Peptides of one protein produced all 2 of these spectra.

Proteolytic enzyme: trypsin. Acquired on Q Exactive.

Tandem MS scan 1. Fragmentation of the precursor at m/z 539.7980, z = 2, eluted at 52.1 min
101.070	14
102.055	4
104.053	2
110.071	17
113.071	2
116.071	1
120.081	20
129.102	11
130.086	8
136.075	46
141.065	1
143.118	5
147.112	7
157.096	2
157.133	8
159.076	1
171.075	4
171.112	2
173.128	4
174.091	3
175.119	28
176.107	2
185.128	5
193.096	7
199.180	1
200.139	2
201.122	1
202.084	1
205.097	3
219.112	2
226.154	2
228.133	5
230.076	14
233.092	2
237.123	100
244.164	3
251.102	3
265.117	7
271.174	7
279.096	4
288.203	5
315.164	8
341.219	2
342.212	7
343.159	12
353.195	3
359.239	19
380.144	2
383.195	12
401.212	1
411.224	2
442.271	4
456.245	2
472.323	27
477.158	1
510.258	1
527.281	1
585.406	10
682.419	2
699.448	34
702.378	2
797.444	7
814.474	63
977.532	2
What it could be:
#1 TYDNLIAIR (99%)
What each peak is:
101.070	14	unassigned
102.055	4	unassigned
104.053	2	unassigned
110.071	17	unassigned
113.071	2	unassigned
116.071	1	unassigned
120.081	20	unassigned
129.102	11	unassigned
130.086	8	unassigned
136.075	46	Imm-Y
141.065	1	unassigned
143.118	5	unassigned
147.112	7	unassigned
157.096	2	unassigned
157.133	8	internal IA-28
159.076	1	unassigned
171.075	4	unassigned
171.112	2	unassigned
173.128	4	unassigned
174.091	3	unassigned
175.119	28	y1
176.107	2	unassigned
185.128	5	internal IA
193.096	7	unassigned
199.180	1	unassigned
200.139	2	internal NL-28
201.122	1	unassigned
202.084	1	internal DN-28
205.097	3	unassigned
219.112	2	unassigned
226.154	2	unassigned
228.133	5	internal NL
230.076	14	internal DN
233.092	2	unassigned
237.123	100	a2
244.164	3	unassigned
251.102	3	internal YD-28
265.117	7	b2
271.174	7	y2-17
279.096	4	internal YD
288.203	5	y2
315.164	8	unassigned
341.219	2	internal NLI
342.212	7	y3-17
343.159	12	internal DNL
353.195	3	unassigned
359.239	19	y3
380.144	2	b3
383.195	12	unassigned
401.212	1	unassigned
411.224	2	unassigned
442.271	4	unassigned
456.245	2	internal DNLI
472.323	27	y4
477.158	1	b4-17
510.258	1	unassigned
527.281	1	unassigned
585.406	10	y5
682.419	2	y6-17
699.448	34	y6
702.378	2	unassigned
797.444	7	y7-17
814.474	63	y7
977.532	2	y8

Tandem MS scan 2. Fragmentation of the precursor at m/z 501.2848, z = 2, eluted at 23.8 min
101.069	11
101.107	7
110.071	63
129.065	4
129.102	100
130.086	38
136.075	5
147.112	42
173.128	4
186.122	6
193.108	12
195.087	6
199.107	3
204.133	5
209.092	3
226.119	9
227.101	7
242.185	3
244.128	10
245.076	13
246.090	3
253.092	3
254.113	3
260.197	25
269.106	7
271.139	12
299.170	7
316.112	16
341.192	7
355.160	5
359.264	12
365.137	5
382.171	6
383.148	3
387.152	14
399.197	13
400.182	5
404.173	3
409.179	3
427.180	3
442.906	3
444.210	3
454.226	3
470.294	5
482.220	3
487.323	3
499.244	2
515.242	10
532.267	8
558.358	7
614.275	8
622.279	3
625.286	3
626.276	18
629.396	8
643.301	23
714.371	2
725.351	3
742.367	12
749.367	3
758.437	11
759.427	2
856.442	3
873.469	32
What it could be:
#1 KDEAAQVLK (99%)
What each peak is:
101.069	11	Imm-Q
101.107	7	a1
110.071	63	unassigned
129.065	4	unassigned
129.102	100	y1-18
130.086	38	y1-17
136.075	5	unassigned
147.112	42	y1
173.128	4	unassigned
186.122	6	unassigned
193.108	12	unassigned
195.087	6	unassigned
199.107	3	unassigned
204.133	5	unassigned
209.092	3	unassigned
226.119	9	b2-18
227.101	7	b2-17
242.185	3	y2-18
244.128	10	b2
245.076	13	internal DE
246.090	3	unassigned
253.092	3	unassigned
254.113	3	unassigned
260.197	25	y2
269.106	7	unassigned
271.139	12	internal AAQ
299.170	7	internal AQV
316.112	16	internal DEA
341.192	7	unassigned
355.160	5	b3-18
359.264	12	y3
365.137	5	unassigned
382.171	6	unassigned
383.148	3	unassigned
387.152	14	internal DEAA
399.197	13	unassigned
400.182	5	internal EAAQ
404.173	3	unassigned
409.179	3	unassigned
427.180	3	b4-17
442.906	3	unassigned
444.210	3	b4
454.226	3	unassigned
470.294	5	y4-17
482.220	3	unassigned
487.323	3	y4
499.244	2	unassigned
515.242	10	b5
532.267	8	unassigned
558.358	7	y5
614.275	8	unassigned
622.279	3	unassigned
625.286	3	b6-18
626.276	18	b6-17
629.396	8	y6
643.301	23	b6
714.371	2	a7
725.351	3	b7-17
742.367	12	b7
749.367	3	unassigned
758.437	11	y7
759.427	2	unassigned
856.442	3	y8-17
873.469	32	y8

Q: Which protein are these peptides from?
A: GMP synthase [glutamine-hydrolyzing] (guaA, A0AA87NSI4, Treponema medium).

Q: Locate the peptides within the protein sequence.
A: KDEAAQVLK (258-266), TYDNLIAIR (455-463).

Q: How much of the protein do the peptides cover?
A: Of the 515 residues in the protein, the peptides cover 18, or 3%.